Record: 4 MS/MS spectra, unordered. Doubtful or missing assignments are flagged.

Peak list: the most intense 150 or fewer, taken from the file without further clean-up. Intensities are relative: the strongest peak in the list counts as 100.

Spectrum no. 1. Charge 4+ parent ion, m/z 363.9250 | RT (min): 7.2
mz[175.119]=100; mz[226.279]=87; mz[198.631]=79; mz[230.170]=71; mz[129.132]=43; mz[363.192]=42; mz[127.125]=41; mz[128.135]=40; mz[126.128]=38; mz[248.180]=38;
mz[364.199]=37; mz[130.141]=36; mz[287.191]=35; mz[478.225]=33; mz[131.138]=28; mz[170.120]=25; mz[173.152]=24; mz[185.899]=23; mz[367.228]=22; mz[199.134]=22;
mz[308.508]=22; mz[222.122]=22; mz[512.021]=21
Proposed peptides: unidentified

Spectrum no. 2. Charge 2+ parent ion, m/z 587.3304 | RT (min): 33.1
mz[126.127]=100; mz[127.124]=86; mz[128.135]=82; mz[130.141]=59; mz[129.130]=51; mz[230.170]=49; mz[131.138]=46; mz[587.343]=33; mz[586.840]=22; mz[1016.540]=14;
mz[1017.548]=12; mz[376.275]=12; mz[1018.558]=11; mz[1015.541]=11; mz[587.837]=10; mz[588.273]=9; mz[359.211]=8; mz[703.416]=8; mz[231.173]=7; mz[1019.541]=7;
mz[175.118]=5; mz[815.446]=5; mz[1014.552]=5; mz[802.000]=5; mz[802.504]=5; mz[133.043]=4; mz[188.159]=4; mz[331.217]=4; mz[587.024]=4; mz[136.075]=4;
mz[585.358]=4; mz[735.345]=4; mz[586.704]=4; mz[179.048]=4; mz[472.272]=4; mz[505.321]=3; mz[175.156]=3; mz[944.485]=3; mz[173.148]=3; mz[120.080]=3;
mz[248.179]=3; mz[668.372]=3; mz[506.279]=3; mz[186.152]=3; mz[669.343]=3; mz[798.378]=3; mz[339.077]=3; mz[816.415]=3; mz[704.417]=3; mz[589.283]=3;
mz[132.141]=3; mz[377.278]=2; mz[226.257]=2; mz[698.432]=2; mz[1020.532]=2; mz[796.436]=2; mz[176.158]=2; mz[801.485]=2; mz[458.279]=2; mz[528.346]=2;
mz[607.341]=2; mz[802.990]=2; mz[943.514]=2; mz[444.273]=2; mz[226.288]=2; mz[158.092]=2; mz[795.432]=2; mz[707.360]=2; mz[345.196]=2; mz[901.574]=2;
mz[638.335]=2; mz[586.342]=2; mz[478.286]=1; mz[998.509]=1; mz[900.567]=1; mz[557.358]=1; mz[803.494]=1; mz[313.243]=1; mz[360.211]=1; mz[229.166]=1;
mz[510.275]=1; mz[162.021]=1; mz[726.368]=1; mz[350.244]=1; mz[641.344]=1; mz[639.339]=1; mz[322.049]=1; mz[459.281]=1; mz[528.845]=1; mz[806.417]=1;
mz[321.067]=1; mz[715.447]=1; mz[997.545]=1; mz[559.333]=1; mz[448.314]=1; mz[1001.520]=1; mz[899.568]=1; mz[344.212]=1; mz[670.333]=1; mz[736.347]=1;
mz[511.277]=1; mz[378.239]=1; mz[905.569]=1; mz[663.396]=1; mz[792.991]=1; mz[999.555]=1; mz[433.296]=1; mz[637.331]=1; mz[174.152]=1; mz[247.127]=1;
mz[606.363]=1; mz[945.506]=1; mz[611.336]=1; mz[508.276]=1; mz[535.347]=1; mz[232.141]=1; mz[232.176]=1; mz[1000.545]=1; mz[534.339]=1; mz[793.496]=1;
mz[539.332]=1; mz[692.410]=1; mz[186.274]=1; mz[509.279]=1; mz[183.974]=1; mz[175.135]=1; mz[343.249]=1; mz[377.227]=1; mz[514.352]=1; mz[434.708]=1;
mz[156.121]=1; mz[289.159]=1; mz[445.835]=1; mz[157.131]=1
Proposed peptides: none found

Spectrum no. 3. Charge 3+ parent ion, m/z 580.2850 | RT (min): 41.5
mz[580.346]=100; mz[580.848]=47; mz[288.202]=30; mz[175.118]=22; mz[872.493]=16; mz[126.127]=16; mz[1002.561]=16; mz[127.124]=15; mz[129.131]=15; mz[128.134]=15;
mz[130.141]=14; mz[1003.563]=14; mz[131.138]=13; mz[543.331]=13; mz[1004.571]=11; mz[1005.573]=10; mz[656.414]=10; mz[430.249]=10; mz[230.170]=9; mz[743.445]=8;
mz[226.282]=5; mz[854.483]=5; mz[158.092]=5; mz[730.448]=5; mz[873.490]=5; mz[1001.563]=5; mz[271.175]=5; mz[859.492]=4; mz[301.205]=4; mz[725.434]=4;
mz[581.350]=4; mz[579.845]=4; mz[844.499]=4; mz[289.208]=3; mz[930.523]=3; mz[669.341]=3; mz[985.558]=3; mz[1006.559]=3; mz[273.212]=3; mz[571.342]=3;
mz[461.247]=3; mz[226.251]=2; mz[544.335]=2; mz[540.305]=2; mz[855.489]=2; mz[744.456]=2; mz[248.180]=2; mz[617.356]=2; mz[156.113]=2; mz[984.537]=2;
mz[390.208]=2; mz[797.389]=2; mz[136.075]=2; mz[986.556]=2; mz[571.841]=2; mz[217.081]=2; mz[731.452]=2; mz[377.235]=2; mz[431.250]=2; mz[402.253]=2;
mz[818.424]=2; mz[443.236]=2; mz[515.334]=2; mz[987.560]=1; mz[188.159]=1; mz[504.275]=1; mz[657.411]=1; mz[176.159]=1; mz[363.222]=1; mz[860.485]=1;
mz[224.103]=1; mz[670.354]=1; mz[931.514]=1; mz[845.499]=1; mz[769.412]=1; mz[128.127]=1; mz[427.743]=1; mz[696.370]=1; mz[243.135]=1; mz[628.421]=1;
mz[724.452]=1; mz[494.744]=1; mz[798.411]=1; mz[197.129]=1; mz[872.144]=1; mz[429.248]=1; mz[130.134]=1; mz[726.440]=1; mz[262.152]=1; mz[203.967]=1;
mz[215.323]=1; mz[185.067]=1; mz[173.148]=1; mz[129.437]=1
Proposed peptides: no peptide assigned

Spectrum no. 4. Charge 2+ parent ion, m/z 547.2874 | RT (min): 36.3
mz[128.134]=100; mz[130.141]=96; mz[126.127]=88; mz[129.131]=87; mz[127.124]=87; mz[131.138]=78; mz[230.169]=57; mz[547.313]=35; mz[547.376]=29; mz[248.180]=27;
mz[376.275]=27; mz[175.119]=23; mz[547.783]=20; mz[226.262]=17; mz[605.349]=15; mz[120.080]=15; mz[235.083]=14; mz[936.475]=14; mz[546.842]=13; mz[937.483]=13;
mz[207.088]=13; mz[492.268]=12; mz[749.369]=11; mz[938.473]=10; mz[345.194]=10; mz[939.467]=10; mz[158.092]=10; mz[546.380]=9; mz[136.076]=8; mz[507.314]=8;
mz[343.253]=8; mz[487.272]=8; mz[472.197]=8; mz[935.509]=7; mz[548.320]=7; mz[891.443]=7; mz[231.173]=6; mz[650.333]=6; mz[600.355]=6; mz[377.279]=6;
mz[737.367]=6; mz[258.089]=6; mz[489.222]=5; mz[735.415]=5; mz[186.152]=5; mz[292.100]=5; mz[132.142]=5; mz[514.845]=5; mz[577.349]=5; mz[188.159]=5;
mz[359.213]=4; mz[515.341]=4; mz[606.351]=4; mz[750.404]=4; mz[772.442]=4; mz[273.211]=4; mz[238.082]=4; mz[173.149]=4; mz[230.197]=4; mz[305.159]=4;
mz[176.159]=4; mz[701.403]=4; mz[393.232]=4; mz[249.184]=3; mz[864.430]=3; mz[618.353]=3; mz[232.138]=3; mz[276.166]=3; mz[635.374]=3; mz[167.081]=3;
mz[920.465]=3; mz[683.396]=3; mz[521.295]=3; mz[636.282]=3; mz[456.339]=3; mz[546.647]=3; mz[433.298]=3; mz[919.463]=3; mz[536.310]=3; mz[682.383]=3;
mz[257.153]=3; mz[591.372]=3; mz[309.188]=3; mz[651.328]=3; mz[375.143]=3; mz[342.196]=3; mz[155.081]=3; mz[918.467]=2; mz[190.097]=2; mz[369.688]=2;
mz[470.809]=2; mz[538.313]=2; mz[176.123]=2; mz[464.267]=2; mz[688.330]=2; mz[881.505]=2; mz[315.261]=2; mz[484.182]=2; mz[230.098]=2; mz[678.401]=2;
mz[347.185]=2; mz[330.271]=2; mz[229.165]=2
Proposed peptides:
#1 (+229.16)-DFLPC(+57.02)GR (0.60)
#2 something else (0.40)
Assigned peaks:
immonium F	120.080
reporter ion	126.127
reporter ion	127.124
reporter ion	128.134
reporter ion	129.131
reporter ion	130.141
reporter ion	131.138
reporter ion isotope	132.142
y1-NH3	158.092
y1	175.119
y1 isotope	176.123
tag ion	230.169
tag ion isotope	231.173
y2	232.138
b1	345.194
y3-NH3	375.143
a2	464.267
y4-NH3	472.197
y4	489.222
b2	492.268
a3	577.349
b3	605.349
b3 isotope	606.351
y6	749.369
b6	919.463

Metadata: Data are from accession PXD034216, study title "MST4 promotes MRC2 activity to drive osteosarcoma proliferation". The sample comes from Homo sapiens. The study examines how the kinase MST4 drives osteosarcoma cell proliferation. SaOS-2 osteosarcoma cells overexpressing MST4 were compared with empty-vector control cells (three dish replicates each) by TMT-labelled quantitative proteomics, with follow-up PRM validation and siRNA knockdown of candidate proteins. Sample details: strain: SaOS-2; material: osteosarcoma cells; tmt mix: MST4 overexpression and empty vector control, three replicates each. Digestion of the proteins employed trypsin. Instrument: Orbitrap Fusion, HCD.